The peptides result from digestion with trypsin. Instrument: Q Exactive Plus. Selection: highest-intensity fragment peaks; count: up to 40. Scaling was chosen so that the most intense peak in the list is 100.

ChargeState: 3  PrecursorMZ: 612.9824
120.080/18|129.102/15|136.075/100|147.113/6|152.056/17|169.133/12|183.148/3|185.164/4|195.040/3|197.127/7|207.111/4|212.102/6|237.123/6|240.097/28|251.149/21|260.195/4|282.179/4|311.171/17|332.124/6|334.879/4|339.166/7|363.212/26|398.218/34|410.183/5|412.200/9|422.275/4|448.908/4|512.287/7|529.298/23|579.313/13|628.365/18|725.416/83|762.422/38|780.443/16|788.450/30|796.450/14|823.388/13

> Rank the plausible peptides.
IHFPLATYAPVIS[Phospho]AEK
Certainty: firm

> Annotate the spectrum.
120.080 [F immonium] | 129.102 [y1-18] | 136.075 [Y immonium] | 147.113 [y1] | 169.133 [internal PV-28] | 197.127 [internal PV] | 251.149 [b2] | 282.179 [internal PLA] | 363.212 [y7-98^2] | 398.218 [b3] | 412.200 [y7^2] | 529.298 [y5-98] | 628.365 [y6-98] | 725.416 [y7-98] | 762.422 [b7-18] | 780.443 [b7] | 796.450 [y8-98] | 823.388 [y7]

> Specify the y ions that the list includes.
y1 and y7.

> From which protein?
Tubulin alpha-1A chain (TUBA1A, Q71U36), residues 265 to 280 (shared; other genes: 5).

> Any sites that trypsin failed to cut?
Count: 0.

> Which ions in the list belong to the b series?
b2, b3 and b7.